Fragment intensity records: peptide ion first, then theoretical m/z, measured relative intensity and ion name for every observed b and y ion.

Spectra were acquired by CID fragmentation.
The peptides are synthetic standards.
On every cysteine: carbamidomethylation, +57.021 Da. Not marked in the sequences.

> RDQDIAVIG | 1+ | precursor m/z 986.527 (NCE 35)
400.194	60	b3
472.313	10	y5
515.221	999	b4
628.305	150	b5
699.342	90	b6
715.398	40	y7
798.410	360	b7
830.425	20	y8
911.495	529	b8

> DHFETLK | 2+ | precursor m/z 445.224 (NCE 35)
147.113	80	y1
253.093	619	b2
260.197	40	y2
315.630	10	b5++
361.245	120	y3
372.172	30	b6++
387.711	559	y6++
400.162	120	b3
490.287	140	y4
529.204	120	b4
630.252	60	b5
637.356	999	y5
743.336	120	b6

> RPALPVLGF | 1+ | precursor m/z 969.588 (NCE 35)
325.198	40	b3
336.192	60	y3
435.260	30	y4
438.282	170	b4
532.313	440	y5
535.335	50	b5
634.404	100	b6
645.397	190	y6
716.434	10	y7
747.488	110	b7
804.509	999	b8
813.487	210	y8

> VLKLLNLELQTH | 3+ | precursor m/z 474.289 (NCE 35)
156.077	40	y1
213.160	180	b2
227.673	20	b4++
249.637	110	y4++
257.124	90	y2
314.158	30	y5++
341.255	140	b3
370.701	220	y6++
385.183	200	y3
397.779	200	b7++
427.722	180	y7++
454.339	140	b4
462.300	230	b8++
484.264	20	y8++
498.267	999	y4
518.842	120	b9++
540.806	60	y9++
567.423	180	b5
582.871	60	b10++
604.854	999	y10++
627.310	559	y5
633.395	20	b11++
661.396	250	y11++
681.466	230	b6
740.394	100	y6
794.550	110	b7
923.592	90	b8